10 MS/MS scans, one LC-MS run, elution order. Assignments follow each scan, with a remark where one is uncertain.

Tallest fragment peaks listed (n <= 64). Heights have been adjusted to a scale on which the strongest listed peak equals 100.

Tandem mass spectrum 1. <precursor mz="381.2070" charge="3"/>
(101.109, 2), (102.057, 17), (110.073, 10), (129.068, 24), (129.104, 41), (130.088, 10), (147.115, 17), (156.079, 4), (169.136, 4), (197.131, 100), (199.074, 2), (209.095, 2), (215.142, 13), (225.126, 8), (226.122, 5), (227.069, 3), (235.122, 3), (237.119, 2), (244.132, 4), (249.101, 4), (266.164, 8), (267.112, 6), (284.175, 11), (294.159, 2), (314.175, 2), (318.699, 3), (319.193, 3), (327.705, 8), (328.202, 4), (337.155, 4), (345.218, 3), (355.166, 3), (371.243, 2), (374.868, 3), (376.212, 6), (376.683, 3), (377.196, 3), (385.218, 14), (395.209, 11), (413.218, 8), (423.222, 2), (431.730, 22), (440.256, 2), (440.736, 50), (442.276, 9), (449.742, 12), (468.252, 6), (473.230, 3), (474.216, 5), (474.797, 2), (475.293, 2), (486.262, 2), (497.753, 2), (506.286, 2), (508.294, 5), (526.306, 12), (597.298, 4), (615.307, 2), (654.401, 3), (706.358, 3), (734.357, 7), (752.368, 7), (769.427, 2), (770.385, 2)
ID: EIEDKIEHK picked at isotope +1
Confidence in the match: 99%
Modifications: none; Share of listed intensity explained: 55%; Bond coverage: 8 of 8; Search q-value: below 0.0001
Interpreted peaks: imm. K 101.109, a1+ 102.057, imm. H 110.073, y1-H2O+ 129.104, y1-NH3+ 130.088, y1+ 147.115, a2+ 215.142, b2-H2O+ 225.126, internal DK 244.132, internal EH-H2O 249.101, y2-H2O+ 266.164, internal EH 267.112, y2+ 284.175, y5-H2O++ 318.699, y5-NH3++ 319.193, y5++ 327.705, precursor-H2O+++ 374.868, y6-H2O++ 376.212, y6++ 385.218, y3-H2O+ 395.209, y3+ 413.218, y7-H2O++ 440.736, y7++ 449.742, internal IEDK 486.262, b8++ 497.753, y8++ 506.286, y4-H2O+ 508.294, y4+ 526.306, b5-H2O+ 597.298, b5+ 615.307, y5+ 654.401, y6+ 769.427

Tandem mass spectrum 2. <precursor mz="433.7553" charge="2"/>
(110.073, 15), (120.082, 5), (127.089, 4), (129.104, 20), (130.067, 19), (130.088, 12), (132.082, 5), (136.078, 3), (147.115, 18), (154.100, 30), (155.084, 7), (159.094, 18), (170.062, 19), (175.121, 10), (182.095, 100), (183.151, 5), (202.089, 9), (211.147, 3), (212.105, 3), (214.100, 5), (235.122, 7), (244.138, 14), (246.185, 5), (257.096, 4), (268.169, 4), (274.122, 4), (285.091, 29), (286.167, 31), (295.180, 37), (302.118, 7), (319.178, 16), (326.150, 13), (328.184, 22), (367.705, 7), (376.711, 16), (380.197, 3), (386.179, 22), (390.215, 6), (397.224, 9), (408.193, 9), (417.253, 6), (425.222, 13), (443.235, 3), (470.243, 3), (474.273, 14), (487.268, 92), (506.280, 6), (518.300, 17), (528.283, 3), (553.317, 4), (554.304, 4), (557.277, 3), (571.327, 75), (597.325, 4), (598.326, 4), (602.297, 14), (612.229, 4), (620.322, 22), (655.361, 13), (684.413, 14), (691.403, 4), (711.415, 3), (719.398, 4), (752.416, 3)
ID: LPHTLER picked at isotope +1
Confidence in the match: 65%
Interpreted peaks: imm. H 110.073, y1+ 175.121, a2+ 183.151, b2+ 211.147, y5-H2O++ 319.178, y5++ 328.184, y6-H2O++ 367.705, y6++ 376.711, y3+ 417.253, y4+ 518.300, y5+ 655.361, y6+ 752.416

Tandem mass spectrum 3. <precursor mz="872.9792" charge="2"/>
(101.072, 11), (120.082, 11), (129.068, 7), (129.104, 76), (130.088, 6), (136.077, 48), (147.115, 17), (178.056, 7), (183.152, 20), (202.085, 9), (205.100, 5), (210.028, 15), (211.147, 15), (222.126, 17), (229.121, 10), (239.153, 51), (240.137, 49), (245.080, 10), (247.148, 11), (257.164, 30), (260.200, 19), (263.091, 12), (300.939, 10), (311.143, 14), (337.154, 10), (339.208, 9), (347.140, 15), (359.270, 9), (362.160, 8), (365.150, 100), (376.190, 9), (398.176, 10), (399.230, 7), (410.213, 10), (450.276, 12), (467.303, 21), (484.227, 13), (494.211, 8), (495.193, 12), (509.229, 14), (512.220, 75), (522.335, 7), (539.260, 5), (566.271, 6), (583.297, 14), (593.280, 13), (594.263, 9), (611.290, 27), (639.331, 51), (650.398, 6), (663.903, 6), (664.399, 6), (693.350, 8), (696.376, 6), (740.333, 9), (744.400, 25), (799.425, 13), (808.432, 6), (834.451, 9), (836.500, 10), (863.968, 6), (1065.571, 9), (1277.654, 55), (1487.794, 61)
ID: KQPLPDNDSVQYVLK picked at isotope +1
Confidence in the match: 99%
Modifications: none; Share of listed intensity explained: 55%; Bond coverage: 10 of 14; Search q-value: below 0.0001
Interpreted peaks: imm. Q 101.072, y1-H2O+ 129.104, y1-NH3+ 130.088, imm. Y 136.077, y1+ 147.115, internal PL-CO 183.152, internal PL 211.147, b2-H2O+ 239.153, b2-NH3+ 240.137, b2+ 257.164, y2+ 260.200, internal QPL 339.208, y3+ 359.270, b4-NH3+ 450.276, b4+ 467.303, y4+ 522.335, y11++ 639.331, y5+ 650.398, b12++ 693.350, y13++ 744.400, b14++ 799.425, y14++ 808.432, y7+ 836.500, precursor-NH3++ 863.968, y9+ 1065.571, y11+ 1277.654, y13+ 1487.794

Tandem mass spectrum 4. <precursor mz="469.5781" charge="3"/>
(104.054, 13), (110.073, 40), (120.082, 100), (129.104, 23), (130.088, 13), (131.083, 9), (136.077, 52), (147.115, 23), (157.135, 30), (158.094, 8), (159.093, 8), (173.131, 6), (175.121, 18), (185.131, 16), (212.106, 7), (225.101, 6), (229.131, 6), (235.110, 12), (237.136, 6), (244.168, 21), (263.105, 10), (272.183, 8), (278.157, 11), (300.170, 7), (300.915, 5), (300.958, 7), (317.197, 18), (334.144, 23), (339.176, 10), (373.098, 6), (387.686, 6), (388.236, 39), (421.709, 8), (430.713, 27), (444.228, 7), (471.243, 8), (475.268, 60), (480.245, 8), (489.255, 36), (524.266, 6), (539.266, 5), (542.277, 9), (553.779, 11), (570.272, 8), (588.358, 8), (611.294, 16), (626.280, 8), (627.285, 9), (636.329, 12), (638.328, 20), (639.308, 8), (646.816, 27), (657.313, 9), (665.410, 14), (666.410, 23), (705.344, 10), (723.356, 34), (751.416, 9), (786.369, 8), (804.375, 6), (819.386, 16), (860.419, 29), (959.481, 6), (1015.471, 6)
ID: IADFVHSFPNMK picked at isotope +1
Confidence in the match: 99%
Modifications: none; Share of listed intensity explained: 54%; Bond coverage: 10 of 11; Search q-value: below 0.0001
Interpreted peaks: imm. M 104.054, imm. H 110.073, imm. F 120.082, y1-H2O+ 129.104, y1-NH3+ 130.088, y1+ 147.115, a2+ 157.135, b2+ 185.131, internal PN 212.106, internal HS 225.101, internal SF 235.110, internal VH 237.136, internal DF 263.105, y2+ 278.157, internal ADF 334.144, y7-H2O++ 421.709, y7++ 430.713, y8-H2O++ 471.243, y8++ 480.245, y4+ 489.255, y9++ 553.779, y10++ 611.294, y5+ 636.329, y11++ 646.816, y6-H2O+ 705.344, y6+ 723.356, y7+ 860.419, y8+ 959.481

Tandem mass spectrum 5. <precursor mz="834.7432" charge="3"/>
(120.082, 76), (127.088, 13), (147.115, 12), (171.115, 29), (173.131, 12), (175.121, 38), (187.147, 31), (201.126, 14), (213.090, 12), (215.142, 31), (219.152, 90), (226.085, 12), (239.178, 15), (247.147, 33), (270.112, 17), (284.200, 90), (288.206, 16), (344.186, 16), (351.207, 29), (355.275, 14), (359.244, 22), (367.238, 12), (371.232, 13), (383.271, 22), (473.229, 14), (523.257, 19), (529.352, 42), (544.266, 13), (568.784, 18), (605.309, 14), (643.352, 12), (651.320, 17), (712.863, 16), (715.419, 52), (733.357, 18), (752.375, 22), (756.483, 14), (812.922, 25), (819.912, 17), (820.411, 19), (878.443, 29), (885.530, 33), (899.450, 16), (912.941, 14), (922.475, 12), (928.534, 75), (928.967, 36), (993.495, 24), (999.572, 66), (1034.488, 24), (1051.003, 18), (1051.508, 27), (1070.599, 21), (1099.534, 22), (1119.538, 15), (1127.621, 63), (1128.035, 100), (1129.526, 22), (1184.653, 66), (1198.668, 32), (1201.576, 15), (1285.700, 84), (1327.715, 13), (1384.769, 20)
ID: VFGPDETMSNRLW(+15.99)SLFNTTNR picked at isotope +1
Confidence in the match: 85%
Not ruled out: VFGPDETM(+15.99)SNRLWSLFNTTNR picked at isotope +1 10%
Too few site-determining ions to place the modification firmly.
Modifications: oxidation on W13; Share of listed intensity explained: 34%; Bond coverage: 11 of 20
Interpreted peaks, taking the likeliest candidate: imm. F 120.082, y1+ 175.121, a2+ 219.152, b2+ 247.147, internal GPD 270.112, y9-H2O++ 568.784, y5+ 605.309, y18+++ 733.357, y6+ 752.375, y13++ 812.922, y14++ 878.443, y15++ 928.967, y16++ 993.495, y17++ 1051.003, y17++ 13C 1051.508, y18++ 1099.534, y19-NH3++ 1119.538, y19++ 1128.035, y20++ 1201.576

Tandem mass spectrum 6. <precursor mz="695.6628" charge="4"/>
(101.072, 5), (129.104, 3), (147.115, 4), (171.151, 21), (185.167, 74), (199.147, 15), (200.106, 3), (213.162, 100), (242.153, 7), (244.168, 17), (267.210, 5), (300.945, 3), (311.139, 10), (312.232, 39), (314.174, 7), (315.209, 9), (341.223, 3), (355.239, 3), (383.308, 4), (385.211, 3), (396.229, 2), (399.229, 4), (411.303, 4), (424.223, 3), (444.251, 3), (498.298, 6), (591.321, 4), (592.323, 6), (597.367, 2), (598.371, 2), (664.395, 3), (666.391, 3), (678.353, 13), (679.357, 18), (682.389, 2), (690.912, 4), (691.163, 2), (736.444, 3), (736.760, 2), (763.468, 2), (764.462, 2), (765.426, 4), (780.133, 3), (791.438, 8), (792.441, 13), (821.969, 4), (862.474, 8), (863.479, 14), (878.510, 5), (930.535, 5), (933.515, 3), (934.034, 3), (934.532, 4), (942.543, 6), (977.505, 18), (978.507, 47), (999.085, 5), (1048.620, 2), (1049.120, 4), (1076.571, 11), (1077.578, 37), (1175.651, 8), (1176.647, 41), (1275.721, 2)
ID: QAQILQVIQLLNNDKKPTGTVQLSK picked at isotope +2
Confidence in the match: 90%
Modifications: none; Share of listed intensity explained: 11%; Bond coverage: 9 of 24; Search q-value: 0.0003
Interpreted peaks: a1+ 101.072, y1-H2O+ 129.104, y1+ 147.115, b2+ 200.106, b3-NH3+ 311.139, b4-NH3+ 424.223, y18+++ 666.391, b6+ 682.389, y14++ 765.426, y15++ 821.969, y16++ 878.510, y9+ 930.535, y17-NH3++ 934.034, y17-NH3++ 13C 934.532, y17++ 942.543, y18++ 999.085, y19++ 1048.620, y19++ 13C 1049.120

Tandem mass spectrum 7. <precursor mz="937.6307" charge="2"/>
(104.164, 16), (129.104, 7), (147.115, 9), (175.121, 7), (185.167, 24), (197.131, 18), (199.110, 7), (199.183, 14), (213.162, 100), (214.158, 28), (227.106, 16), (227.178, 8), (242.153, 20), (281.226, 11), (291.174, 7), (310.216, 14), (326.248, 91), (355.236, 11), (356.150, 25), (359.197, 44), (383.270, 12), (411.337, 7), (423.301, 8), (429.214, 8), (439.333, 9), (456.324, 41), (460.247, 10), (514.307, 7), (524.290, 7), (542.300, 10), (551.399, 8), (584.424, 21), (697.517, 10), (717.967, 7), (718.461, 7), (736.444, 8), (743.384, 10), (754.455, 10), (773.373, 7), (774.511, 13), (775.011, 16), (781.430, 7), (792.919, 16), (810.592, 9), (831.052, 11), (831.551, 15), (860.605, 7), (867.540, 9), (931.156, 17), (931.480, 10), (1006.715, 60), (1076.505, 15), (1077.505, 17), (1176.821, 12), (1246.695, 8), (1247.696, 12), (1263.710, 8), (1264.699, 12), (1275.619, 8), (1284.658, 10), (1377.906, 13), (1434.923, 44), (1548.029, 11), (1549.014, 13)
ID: IVIIGGGSGLPVIIKPLVK picked at isotope +1
Confidence in the match: 99%
Modifications: none; Share of listed intensity explained: 59%; Bond coverage: 11 of 18; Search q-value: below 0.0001
Interpreted peaks: y1-H2O+ 129.104, y1+ 147.115, a2+ 185.167, internal PV 197.131, internal II-CO 199.183, b2+ 213.162, internal II 227.178, internal LPV 310.216, b3+ 326.248, internal VIIG 383.270, a4+ 411.337, internal LPVI 423.301, b4+ 439.333, y4+ 456.324, internal PVIIK 551.399, y5+ 584.424, y15++ 717.967, b9-H2O+ 736.444, b9+ 754.455, y16++ 774.511, y16++ 13C 775.011, y7+ 810.592, y17++ 831.052, y17++ 13C 831.551, b10+ 867.540, y9+ 1006.715, y11+ 1176.821, y14+ 1377.906, y15+ 1434.923

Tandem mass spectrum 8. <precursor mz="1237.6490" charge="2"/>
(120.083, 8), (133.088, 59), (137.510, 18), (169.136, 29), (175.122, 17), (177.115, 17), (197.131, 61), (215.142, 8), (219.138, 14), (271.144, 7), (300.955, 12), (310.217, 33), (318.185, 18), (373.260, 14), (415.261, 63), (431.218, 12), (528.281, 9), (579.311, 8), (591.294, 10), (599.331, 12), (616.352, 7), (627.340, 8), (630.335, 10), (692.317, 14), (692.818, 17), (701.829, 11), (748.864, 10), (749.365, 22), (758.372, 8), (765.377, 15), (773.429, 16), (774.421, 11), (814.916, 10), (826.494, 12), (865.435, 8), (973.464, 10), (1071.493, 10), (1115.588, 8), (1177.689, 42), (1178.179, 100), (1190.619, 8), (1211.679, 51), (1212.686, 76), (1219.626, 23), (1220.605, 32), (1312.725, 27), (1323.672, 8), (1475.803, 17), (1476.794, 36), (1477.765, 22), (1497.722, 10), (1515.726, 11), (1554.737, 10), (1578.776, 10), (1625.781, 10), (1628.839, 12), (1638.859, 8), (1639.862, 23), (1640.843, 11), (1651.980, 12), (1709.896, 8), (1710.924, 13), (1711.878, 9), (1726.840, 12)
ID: FGIINAM(+15.99)AYYTPEELQEIVVR picked at isotope +2
Confidence in the match: 90%
Modifications: oxidation on M7; Share of listed intensity explained: 26%; Bond coverage: 9 of 20; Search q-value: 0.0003
Interpreted peaks: imm. F 120.083, y1+ 175.122, b3+ 318.185, y3+ 373.260, b6-NH3+ 599.331, b6+ 616.352, y10+ 1211.679, y10+ 13C 1212.686, y11+ 1312.725, y12+ 1475.803, y12+ 13C 1476.794, y13+ 1638.859, y13+ 13C 1639.862, y14+ 1709.896

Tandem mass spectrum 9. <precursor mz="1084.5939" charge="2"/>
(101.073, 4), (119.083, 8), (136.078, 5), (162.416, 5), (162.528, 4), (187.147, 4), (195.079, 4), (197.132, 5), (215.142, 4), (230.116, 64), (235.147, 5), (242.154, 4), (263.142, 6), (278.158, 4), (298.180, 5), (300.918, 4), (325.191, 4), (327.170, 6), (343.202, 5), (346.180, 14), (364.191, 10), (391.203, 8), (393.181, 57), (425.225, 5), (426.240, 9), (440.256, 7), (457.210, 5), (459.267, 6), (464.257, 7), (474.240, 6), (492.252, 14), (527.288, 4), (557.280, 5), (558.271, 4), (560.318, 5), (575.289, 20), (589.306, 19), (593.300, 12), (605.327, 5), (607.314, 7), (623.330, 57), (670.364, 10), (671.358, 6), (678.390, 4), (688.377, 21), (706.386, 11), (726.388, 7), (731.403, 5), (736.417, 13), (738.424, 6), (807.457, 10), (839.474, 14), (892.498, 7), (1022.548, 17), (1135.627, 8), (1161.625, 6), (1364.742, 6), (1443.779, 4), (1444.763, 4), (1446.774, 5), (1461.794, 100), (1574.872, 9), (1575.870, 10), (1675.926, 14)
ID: TQYVTLPTQISQALPTFMK picked at isotope +1
Confidence in the match: 99%
Modifications: none; Share of listed intensity explained: 80%; Bond coverage: 13 of 18; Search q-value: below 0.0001
Interpreted peaks: imm. Q 101.073, imm. Y 136.078, internal TL-CO 187.147, internal TL-H2O 197.132, internal TL 215.142, b2+ 230.116, internal YV-CO 235.147, internal QI 242.154, internal YV 263.142, y2+ 278.158, internal TQI-H2O 325.191, internal PTQ 327.170, internal TQI 343.202, internal PTF 346.180, internal YVT 364.191, internal QYV 391.203, b3+ 393.181, y3+ 425.225, internal LPTQ 440.256, internal LPTF 459.267, a4+ 464.257, b4-H2O+ 474.240, b4+ 492.252, internal PTQIS 527.288, b5-H2O+ 575.289, b5+ 593.300, y5+ 623.330, a6+ 678.390, b6-H2O+ 688.377, b6+ 706.386, y13++ 731.403, y6+ 736.417, y7+ 807.457, y9+ 1022.548, y10+ 1135.627, y12+ 1364.742, y13-H2O+ 1443.779, y13-NH3+ 1444.763, y13+ 1461.794, y14+ 1574.872, y14+ 13C 1575.870, y15+ 1675.926

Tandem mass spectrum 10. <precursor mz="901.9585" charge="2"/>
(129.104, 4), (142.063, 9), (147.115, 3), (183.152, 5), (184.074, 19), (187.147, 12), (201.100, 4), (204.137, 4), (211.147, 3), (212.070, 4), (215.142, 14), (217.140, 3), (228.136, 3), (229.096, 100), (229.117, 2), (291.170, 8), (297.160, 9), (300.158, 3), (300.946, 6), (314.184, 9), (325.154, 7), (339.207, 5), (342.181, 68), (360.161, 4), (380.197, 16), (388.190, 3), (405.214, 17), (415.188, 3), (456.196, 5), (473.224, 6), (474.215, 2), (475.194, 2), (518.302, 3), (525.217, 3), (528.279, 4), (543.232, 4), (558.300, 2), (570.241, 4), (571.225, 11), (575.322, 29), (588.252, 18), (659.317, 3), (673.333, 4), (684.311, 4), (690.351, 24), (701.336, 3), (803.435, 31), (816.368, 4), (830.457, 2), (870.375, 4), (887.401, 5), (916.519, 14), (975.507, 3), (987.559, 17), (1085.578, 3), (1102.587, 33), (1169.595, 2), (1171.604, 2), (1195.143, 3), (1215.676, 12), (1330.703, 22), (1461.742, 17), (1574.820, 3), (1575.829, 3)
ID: no reliable match

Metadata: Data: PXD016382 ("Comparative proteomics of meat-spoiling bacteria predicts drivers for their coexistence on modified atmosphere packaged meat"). The sample: material: bacterial cells; medium: meat simulation medium; time: exponential growth phase. Enzyme: trypsin. The instrument was Q Exactive HF-X, and the fragmentation method was HCD.